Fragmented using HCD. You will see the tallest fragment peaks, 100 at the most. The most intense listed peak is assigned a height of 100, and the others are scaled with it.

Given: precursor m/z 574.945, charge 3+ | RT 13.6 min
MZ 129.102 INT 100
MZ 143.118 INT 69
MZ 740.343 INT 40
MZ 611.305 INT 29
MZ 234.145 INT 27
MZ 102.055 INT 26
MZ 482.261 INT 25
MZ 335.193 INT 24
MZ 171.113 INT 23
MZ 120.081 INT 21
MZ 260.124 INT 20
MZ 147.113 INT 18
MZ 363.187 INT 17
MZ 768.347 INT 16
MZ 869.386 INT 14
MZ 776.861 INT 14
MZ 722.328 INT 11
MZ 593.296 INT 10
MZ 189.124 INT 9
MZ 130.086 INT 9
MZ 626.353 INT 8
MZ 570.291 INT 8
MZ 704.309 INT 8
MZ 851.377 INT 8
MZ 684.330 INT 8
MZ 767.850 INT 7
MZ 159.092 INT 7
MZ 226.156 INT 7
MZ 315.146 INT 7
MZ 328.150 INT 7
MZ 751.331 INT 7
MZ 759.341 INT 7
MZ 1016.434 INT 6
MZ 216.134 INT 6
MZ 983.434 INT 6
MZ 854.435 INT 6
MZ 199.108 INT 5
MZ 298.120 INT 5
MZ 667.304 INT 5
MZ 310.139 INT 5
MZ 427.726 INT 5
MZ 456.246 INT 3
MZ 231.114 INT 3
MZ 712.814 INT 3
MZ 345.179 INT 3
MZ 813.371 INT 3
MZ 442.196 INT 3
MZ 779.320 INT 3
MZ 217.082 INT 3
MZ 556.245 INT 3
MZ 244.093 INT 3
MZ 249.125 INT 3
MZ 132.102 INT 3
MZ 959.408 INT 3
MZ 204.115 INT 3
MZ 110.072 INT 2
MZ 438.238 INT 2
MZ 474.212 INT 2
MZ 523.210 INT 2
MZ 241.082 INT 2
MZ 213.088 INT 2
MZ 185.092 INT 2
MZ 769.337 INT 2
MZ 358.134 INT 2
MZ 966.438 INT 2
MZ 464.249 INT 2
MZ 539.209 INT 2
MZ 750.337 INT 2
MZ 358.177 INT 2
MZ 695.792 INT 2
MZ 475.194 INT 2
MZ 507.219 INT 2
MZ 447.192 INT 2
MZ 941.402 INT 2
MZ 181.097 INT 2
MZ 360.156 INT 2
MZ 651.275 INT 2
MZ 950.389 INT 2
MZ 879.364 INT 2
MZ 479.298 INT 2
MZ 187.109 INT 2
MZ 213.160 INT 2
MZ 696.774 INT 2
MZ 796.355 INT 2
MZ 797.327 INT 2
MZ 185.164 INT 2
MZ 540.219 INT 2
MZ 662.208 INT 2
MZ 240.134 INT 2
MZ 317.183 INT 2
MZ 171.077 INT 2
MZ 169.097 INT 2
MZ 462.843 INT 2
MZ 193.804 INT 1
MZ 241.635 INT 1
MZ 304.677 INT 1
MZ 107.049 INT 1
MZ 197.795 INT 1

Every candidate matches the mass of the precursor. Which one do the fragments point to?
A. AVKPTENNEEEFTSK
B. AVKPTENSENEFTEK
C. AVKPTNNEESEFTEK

It is A, AVKPTENNEEEFTSK.

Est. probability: 0.99
Annotation: 102.055 immonium E; 120.081 immonium F; 129.102 y1-H2O; 130.086 y1-NH3; 143.118 a2; 147.113 y1; 171.113 b2; 181.097 PT-H2O internal; 199.108 PT internal; 216.134 y2-H2O; 226.156 KP internal; 231.114 FT-H2O internal; 234.145 y2; 241.635 y4++; 244.093 EN internal; 249.125 FT internal; 304.677 b6-H2O++; 310.139 PTE-H2O internal; 317.183 y3-H2O; 328.150 PTE internal; 335.193 y3; 358.134 ENN internal; 427.726 b8++; 442.196 PTEN internal; 456.246 KPTE internal; 464.249 y4-H2O; 479.298 b5-H2O; 482.261 y4; 593.296 y5-H2O; 611.305 y5; 626.353 b6; 712.814 y12++; 740.343 y6; 767.850 y13-H2O++; 768.347 y13-NH3++; 776.861 y13++; 851.377 y7-H2O; 854.435 b8; 869.386 y7; 983.434 y8